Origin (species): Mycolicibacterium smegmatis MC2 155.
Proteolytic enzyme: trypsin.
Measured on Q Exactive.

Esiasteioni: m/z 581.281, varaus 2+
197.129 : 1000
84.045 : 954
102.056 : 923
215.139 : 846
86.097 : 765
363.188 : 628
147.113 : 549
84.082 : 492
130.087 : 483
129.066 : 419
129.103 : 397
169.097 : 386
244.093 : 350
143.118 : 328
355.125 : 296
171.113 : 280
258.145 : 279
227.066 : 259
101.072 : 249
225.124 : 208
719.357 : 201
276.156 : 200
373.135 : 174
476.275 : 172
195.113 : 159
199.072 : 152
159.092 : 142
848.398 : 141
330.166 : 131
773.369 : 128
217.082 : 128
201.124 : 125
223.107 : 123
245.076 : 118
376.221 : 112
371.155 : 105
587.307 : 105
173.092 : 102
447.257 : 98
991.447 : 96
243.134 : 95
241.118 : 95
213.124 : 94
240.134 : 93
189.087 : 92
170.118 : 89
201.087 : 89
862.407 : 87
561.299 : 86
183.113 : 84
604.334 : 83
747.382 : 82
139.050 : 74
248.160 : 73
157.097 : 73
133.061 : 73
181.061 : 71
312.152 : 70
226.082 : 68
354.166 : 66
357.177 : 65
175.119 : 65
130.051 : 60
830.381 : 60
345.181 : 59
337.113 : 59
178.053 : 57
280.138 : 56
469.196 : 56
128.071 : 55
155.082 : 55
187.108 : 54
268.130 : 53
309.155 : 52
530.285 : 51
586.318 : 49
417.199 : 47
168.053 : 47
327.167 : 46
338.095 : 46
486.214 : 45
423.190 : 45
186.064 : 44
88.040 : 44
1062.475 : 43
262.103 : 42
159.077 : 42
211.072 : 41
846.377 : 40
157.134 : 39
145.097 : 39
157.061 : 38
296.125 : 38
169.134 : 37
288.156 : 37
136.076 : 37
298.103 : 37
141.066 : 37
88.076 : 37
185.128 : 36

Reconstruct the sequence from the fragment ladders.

A precursor at m/z 581.281 with charge 2+ means a neutral mass of 1160.547 Da.

Series: y; read from: C-terminus; start: water plus a proton (19.018):
y1 147.113: +128.095 = K
y2 248.160: +101.047 = T
y(n) 376.221: +128.061 = possibly Q, or A + G
y(n) 447.257: +71.036 = A
y(n) 561.299: +114.042 = N
y(n) 747.382: +186.083 = W
y(n) 862.407: +115.025 = D
y(n) 991.447: +129.040 = E
y(n) 1062.475: +71.028 = A
Subtract the last y ion from the whole peptide (MH+): 99.08 = V

Together the steps give VAEDWNA(128.061 Da)TK, with each open stretch written as its mass.

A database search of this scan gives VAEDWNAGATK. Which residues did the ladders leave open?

The gap of 128.061 is GA, calculated 128.059.
Total: 1160.546 Da calculated, 1160.547 Da from the precursor.

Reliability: almost certain, 99%
Fragment ions: 147.113 y1 +K | 248.160 y2 +T | 376.221 y4 +GA | 447.257 y5 +A | 561.299 y6 +N | 747.382 y7 +W | 862.407 y8 +D | 991.447 y9 +E | 1062.475 y10 +A | 171.113 b2 +VA | 129.103 y1-H2O | 130.087 y1-NH3 | 423.190 y8-NH3 2+ | 143.118 a2 | 84.045 immonium E-H2O | 84.082 immonium K-NH3 | 88.040 immonium D | 102.056 immonium E | 159.092 immonium W